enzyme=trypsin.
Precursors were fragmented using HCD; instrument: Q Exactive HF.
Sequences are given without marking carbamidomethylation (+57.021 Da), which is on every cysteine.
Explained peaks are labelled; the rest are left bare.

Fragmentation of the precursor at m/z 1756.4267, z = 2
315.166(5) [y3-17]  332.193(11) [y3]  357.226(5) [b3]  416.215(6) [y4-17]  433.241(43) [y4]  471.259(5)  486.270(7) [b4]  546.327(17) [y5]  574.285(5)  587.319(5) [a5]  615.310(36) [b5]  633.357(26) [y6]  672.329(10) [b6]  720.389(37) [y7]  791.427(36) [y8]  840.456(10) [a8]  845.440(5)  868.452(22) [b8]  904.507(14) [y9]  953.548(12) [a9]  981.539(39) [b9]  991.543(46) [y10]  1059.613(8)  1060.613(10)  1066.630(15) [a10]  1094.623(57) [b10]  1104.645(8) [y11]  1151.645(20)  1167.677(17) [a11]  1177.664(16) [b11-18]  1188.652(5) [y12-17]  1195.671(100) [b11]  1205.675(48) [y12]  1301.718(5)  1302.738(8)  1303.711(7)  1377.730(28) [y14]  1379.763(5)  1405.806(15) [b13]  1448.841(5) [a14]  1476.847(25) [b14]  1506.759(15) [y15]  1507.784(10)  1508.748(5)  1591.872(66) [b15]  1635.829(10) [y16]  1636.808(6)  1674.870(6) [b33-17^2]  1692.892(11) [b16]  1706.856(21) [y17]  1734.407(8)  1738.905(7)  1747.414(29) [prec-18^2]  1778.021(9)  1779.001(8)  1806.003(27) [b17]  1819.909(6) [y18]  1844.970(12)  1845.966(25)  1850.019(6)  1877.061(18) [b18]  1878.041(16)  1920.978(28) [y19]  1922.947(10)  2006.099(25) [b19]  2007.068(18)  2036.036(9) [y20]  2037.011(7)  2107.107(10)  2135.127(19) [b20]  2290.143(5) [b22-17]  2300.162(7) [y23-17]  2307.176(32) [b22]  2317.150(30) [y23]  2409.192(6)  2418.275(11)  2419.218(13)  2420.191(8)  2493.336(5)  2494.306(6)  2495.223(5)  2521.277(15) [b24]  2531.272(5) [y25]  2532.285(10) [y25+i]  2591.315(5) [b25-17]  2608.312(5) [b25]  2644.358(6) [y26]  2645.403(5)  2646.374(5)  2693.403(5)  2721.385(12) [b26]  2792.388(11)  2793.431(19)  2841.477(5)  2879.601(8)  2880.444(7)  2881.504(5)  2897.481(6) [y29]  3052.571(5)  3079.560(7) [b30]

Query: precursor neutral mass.
Applying (m/z − 1.00728) × 2 yields 3510.839 Da.

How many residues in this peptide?
Number of residues: 34.

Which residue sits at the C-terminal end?
Lysine, i.e. K.

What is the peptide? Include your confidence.
SLREEGPVILTPLADTIAEEGDTISLASSITNAK
P(correct): 0.99

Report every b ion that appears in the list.
b3, b4, b5, b6, b8, b9, b10, b11, b13, b14, b15, b16, b17, b18, b19, b20, b22, b24, b25, b26 and b30.

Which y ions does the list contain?
y3, y4, y5, y6, y7, y8, y9, y10, y11, y12, y14, y15, y16, y17, y18, y19, y20, y23, y25, y26 and y29.